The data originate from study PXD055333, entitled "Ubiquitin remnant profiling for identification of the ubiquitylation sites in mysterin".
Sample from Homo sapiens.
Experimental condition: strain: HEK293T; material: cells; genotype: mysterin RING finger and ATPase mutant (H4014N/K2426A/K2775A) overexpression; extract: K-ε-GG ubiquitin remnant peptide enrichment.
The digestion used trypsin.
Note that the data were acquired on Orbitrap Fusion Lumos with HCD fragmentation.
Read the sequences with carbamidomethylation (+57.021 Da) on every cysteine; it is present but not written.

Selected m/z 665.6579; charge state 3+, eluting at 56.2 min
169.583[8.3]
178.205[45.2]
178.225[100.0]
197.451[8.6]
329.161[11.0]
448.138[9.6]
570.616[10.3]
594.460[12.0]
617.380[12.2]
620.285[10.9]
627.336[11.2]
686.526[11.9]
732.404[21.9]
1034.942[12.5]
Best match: KQQELMDENFDLSK[+114.0429]R
Confidence in the match: 0.60
Observed mass: 1993.952 Da
Interpreted peaks: 617.38 = y4, 627.34 = b5, 732.40 = y5